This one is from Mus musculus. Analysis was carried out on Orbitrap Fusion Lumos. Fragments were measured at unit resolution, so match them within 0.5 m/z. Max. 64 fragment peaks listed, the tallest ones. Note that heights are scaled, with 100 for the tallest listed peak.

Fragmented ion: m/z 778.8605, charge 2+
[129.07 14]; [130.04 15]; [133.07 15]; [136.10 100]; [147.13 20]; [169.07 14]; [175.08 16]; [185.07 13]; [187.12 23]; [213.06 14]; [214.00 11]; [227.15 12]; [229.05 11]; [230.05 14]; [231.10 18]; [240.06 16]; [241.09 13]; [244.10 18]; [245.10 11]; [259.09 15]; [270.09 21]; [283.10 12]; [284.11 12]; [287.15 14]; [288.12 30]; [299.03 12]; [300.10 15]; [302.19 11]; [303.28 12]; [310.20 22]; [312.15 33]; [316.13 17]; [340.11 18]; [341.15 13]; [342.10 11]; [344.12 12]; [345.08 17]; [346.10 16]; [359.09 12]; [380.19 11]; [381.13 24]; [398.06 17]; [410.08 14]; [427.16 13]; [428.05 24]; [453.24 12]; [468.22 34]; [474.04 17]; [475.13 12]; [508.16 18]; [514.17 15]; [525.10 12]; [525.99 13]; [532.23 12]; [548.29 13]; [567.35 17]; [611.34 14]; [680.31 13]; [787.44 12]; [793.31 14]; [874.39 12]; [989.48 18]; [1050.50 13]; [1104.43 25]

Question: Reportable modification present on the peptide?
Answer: The answer is yes: ammonia loss on the N-terminus.

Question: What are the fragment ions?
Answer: [(147.13, "y1 +K"), (310.20, "y2 +Y"), (381.13, "y3 +A"), (468.22, "y4 +S"), (567.35, "y5 +V"), (787.44, "y7 +GY"), (874.39, "y8 +S"), (989.48, "y9 +D"), (1104.43, "y10 +D"), (227.15, "b2 +[Ammonia-loss]-QD"), (340.11, "b3 +I"), (453.24, "b4 +L"), (129.07, "y1-H2O"), (130.04, "y1-NH3"), (312.15, "a3"), (136.10, "immonium Y")]

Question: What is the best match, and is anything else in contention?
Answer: [Ammonia-loss]-QDILDDSGYVSAYK
How sure: 0.99
Other contenders: -

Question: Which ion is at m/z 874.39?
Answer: It is y8 at m/z 874.39: the last 8 residues (SGYVSAYK), charge 1+.

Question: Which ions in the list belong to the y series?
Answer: y1, y2, y3, y4, y5, y7, y8, y9 and y10.